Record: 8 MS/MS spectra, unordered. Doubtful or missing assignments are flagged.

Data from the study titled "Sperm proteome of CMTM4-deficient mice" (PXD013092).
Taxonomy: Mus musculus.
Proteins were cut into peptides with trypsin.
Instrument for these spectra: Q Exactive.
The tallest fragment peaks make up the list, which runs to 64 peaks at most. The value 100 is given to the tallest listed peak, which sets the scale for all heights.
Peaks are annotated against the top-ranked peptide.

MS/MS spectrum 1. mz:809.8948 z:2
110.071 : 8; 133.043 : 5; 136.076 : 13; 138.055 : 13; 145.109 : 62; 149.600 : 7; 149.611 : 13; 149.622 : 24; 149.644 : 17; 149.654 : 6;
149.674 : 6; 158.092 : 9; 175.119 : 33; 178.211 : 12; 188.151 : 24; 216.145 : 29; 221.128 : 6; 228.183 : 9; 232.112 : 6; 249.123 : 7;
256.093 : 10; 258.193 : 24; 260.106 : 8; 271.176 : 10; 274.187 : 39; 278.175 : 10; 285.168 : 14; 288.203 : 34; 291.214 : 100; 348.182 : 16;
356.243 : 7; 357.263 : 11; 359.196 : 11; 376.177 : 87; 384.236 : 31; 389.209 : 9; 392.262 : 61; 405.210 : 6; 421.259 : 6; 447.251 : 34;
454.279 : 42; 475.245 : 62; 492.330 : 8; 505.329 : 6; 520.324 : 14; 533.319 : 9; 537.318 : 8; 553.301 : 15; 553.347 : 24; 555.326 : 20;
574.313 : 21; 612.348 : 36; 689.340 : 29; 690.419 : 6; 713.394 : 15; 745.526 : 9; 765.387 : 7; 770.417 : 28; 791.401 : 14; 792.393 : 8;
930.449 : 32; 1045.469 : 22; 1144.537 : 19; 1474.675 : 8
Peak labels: 291.214: y1 +K[iTRAQ4plex], 392.262: y2 +T, 555.326: y3 +Y, 612.348: y4 +G, 713.394: y5 +T, 770.417: y6 +G, 930.449: y7 +C[Carbamidomethyl], 1045.469: y8 +D, 1144.537: y9 +V, 216.145: b1 +[iTRAQ4plex]-A, 376.177: b2 +C[Carbamidomethyl], 475.245: b3 +V, 574.313: b4 +V, 689.340: b5 +D, 274.187: y1-NH3, 537.318: y3-H2O, 188.151: a1, 348.182: a2, 447.251: a3, 232.112: C[Carbamidomethyl]V-CO internal, 260.106: C[Carbamidomethyl]V internal, 133.043: immonium C(cam), 136.076: immonium Y, 145.109: whole tag
Likeliest peptide: [iTRAQ4plex]-AC[Carbamidomethyl]VVDC[Carbamidomethyl]GTGYTK[iTRAQ4plex] (confident, 99%)
Source protein: Actin-related protein 3 (Actr3, Q99JY9)

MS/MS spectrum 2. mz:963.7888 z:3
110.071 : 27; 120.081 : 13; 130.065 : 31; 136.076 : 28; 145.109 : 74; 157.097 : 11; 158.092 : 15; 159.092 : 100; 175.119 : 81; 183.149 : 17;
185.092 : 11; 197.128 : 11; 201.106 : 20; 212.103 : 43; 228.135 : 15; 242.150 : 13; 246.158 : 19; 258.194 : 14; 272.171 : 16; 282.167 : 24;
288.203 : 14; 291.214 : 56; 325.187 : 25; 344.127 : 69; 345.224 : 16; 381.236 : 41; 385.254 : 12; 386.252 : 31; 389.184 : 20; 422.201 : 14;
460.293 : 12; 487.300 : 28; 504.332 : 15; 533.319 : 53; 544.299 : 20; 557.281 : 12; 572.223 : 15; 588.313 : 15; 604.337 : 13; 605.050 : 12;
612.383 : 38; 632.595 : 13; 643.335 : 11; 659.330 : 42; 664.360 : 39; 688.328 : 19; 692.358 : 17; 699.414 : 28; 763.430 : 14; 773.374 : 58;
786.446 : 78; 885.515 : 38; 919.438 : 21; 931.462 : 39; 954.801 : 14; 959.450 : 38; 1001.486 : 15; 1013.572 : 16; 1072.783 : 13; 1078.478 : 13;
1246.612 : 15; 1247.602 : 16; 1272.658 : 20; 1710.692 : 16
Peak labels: 175.119: y1 +R, 288.203: y2 +L, 612.383: y5 +PNI, 699.414: y6 +S, 786.446: y7 +S, 885.515: y8 +V, 1013.572: y9 +Q, 282.167: b1 +[iTRAQ4plex]-H, 381.236: b2 +V, 544.299: b3 +Y, 659.330: b4 +D, 773.374: b5 +N, 959.450: b6 +W, 158.092: y1-NH3, 157.097: SP-CO internal, 185.092: SP internal, 212.103: PN internal, 228.135: QV internal, 325.187: PNI internal, 344.127: PMD internal, 110.071: immonium H, 136.076: immonium Y, 159.092: immonium W, 145.109: whole tag
Likeliest peptide: [iTRAQ4plex]-HVYDNWPMDWEEEQVSSPNILR picked at isotope +1 (confident, 99%)
Source protein: Ubiquitin-like protein 3 (Ubl3, Q9Z2M6)

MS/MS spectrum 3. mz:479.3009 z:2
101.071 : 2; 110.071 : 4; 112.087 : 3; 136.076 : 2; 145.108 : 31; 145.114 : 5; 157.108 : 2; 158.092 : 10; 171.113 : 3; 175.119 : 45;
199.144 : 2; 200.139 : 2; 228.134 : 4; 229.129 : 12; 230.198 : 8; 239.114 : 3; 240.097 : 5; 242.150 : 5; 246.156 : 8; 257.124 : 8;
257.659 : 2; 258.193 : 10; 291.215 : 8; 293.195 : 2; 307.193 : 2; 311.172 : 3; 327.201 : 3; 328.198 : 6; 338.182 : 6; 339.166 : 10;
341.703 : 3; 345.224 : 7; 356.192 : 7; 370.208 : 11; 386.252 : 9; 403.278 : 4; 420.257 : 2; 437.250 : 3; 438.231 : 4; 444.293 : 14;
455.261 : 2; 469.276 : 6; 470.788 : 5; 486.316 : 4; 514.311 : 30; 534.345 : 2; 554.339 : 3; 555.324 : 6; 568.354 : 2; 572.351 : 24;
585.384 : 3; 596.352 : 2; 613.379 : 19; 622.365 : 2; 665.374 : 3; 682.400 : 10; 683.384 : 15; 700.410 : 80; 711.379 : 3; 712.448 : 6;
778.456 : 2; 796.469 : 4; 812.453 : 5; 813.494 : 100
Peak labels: 175.119: y1 +R, 246.156: y2 +A, 345.224: y3 +V, 444.293: y4 +V, 572.351: y5 +Q, 700.410: y6 +Q, 258.193: b1 +[iTRAQ4plex]-I, 386.252: b2 +Q, 514.311: b3 +Q, 613.379: b4 +V, 712.448: b5 +V, 157.108: y1-H2O, 158.092: y1-NH3, 229.129: y2-NH3, 328.198: y3-NH3, 555.324: y5-NH3, 683.384: y6-NH3, 596.352: b4-NH3, 230.198: a1, 486.316: a3, 585.384: a4, 470.788: prec-NH3²⁺, 171.113: VA internal, 199.144: VV internal, 200.139: QV-CO internal, 228.134: QV internal, 257.124: QQ internal, 327.201: QVV internal, 356.192: QQV internal, 455.261: QQVV internal, 101.071: immonium Q, 112.087: immonium R-NH3, 145.108: whole tag
Likeliest peptide: [iTRAQ4plex]-IQQVVAR (tentative, 50%); or [iTRAQ4plex]-LQQVVAR (tentative, 50%)
Mass alone cannot separate the I and L versions.

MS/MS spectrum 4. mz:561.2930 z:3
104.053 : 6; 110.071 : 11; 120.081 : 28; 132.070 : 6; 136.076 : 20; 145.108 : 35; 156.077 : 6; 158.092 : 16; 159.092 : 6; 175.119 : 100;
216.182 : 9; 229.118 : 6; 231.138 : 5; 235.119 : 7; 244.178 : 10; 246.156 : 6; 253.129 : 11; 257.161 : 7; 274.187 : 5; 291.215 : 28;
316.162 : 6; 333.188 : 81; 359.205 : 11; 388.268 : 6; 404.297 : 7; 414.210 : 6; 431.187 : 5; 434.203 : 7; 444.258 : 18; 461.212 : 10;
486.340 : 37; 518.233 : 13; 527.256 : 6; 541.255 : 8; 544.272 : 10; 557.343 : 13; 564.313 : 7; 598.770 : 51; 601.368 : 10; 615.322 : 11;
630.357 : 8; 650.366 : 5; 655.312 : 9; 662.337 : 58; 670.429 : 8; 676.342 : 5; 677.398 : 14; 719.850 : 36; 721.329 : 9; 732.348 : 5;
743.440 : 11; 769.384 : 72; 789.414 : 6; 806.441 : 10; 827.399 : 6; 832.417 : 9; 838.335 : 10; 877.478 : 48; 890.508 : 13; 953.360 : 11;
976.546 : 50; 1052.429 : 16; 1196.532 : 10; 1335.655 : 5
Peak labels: 175.119: y1 +R, 274.187: y2 +V, 486.340: y4 +LV, 601.368: y5 +D, 662.337: y12²⁺, 719.850: y13²⁺ +D, 244.178: b1 +[iTRAQ4plex]-V, 359.205: b2 +D, 615.322: b5 +AQG, 1196.532: b10, 158.092: y1-NH3, 257.161: y2-NH3, 832.417: y7-NH3, 216.182: a1, 120.081: immonium F, 145.108: whole tag
Likeliest peptide: [iTRAQ4plex]-VDAQGFAPEDLVVR + a sodium ion in place of a proton (+21.982 Da) (site open) (fairly confident, 90%)
Source protein: Heat shock protein beta-9 (Hspb9, Q9DAM3)

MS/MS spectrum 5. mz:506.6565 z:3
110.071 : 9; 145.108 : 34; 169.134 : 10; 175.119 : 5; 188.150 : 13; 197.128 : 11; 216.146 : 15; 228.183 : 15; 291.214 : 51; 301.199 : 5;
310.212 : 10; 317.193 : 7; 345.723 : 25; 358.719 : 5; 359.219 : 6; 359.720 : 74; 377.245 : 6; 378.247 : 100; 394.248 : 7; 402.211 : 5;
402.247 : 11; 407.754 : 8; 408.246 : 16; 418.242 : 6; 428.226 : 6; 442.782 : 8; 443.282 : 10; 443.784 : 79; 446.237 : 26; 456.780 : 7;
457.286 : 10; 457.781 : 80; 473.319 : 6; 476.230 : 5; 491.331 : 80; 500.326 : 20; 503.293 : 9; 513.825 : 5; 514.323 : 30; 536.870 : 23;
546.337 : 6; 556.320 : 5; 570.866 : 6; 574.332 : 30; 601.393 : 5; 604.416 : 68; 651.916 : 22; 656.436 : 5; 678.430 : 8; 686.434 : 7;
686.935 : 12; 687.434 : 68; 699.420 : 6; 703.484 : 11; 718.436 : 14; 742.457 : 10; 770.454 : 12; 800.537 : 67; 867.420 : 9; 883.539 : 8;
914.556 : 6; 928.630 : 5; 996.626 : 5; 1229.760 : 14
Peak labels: 291.214: y1 +K[iTRAQ4plex], 378.247: y2 +S, 491.331: y3 +L, 604.416: y4 +L, 703.484: y5 +V, 800.537: y6 +P, 536.870: y7²⁺ +K[iTRAQ4plex], 601.393: y8²⁺ +E, 651.916: y9²⁺ +T, 216.146: b1 +[iTRAQ4plex]-A, 317.193: b2 +T, 446.237: b3 +E, 718.436: b4 +K[iTRAQ4plex], 359.720: b4²⁺, 408.246: b5²⁺ +P, 914.556: b6 +V, 457.781: b6²⁺, 514.323: b7²⁺ +L, 570.866: b8²⁺ +L, 473.319: y3-H2O, 428.226: b3-H2O, 188.150: a1, 418.242: a3, 169.134: PV-CO internal, 197.128: PV internal, 310.212: PVL internal, 402.247: EK[iTRAQ4plex] internal, 503.293: TEK[iTRAQ4plex] internal, 145.108: whole tag
Likeliest peptide: [iTRAQ4plex]-ATEK[iTRAQ4plex]PVLLSK[iTRAQ4plex] (confident, 99%)
Source protein: Hypoxia up-regulated protein 1 (Hyou1, Q9JKR6)

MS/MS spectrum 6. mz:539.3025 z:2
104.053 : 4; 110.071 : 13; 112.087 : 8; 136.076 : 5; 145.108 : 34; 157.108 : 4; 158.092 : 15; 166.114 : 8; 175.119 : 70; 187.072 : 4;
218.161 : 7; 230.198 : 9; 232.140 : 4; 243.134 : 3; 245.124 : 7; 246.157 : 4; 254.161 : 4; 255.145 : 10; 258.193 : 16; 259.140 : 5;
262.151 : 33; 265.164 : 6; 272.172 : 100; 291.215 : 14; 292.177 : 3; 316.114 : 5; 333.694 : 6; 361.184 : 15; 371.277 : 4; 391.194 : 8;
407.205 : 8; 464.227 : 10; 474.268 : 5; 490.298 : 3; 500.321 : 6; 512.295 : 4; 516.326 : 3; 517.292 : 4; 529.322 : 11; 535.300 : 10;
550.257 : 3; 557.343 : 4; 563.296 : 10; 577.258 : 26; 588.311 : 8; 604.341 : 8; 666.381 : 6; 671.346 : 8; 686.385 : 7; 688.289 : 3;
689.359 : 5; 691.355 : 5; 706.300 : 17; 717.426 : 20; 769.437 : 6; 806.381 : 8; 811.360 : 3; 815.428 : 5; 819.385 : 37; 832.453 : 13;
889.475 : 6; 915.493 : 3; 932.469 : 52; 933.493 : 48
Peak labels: 175.119: y1 +R, 490.298: y4 +TLT, 604.341: y5 +N, 717.426: y6 +I, 832.453: y7 +D, 246.157: b1 +[iTRAQ4plex]-T, 361.184: b2 +D, 474.268: b3 +I, 588.311: b4 +N, 689.359: b5 +T, 157.108: y1-H2O, 158.092: y1-NH3, 259.140: y2-NH3, 815.428: y7-NH3, 671.346: b5-H2O, 218.161: a1, 112.087: immonium R-NH3, 145.108: whole tag
Likeliest peptide: [iTRAQ4plex]-TDINTLTR (confident, 99%)

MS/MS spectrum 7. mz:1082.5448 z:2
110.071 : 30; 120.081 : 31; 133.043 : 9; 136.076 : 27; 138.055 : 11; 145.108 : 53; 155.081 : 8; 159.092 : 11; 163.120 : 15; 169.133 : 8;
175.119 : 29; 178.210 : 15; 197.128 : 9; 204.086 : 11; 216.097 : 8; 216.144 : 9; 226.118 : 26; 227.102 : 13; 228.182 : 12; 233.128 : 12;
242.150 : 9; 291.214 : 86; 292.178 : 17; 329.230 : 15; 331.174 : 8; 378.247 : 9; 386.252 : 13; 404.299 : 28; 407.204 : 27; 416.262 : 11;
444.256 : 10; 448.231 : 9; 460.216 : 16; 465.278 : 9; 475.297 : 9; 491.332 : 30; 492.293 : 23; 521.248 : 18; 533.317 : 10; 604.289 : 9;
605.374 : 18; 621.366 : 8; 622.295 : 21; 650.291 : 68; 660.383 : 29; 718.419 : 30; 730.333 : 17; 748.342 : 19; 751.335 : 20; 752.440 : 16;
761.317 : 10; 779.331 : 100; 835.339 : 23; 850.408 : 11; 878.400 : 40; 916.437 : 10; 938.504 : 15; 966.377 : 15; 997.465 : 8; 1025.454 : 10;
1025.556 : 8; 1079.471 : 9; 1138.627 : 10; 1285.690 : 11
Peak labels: 291.214: y1 +K[iTRAQ4plex], 404.299: y2 +L, 491.332: y3 +S, 605.374: y4 +N, 752.440: y5 +F, 938.504: y7 +GE, 1138.627: y9 +LS, 1285.690: y10 +F, 292.178: b1 +[iTRAQ4plex]-F, 407.204: b2 +D, 521.248: b4 +GG, 650.291: b5 +E, 779.331: b6 +E, 878.400: b7 +V, 761.317: b6-H2O, 622.295: a5, 751.335: a6, 850.408: a7, 120.081: immonium F, 145.108: whole tag
Likeliest peptide: [iTRAQ4plex]-FDGGEEVFLSGEFNSLK[iTRAQ4plex] picked at isotope +1 (confident, 99%)
Source protein: 2,4-dienoyl-CoA reductase [(3E)-enoyl-CoA-producing], mitochondrial (Decr1, Q9CQ62)

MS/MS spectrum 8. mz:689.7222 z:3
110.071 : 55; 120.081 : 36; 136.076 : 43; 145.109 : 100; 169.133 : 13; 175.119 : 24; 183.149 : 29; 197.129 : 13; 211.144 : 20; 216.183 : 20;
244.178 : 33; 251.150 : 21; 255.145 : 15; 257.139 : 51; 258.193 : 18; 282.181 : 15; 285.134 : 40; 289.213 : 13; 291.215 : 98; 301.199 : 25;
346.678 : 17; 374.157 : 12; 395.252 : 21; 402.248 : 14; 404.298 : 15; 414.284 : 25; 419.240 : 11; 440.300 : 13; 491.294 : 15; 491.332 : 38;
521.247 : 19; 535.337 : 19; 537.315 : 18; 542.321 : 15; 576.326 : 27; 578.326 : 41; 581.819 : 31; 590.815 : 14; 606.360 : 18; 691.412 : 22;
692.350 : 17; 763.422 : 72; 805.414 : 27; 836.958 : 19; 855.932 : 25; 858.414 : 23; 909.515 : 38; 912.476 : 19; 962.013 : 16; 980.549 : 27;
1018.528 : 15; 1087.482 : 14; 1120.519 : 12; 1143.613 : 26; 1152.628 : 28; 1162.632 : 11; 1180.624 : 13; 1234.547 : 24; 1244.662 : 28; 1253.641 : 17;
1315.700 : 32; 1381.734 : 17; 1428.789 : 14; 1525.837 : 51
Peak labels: no assignments
Likeliest peptide: no reliable match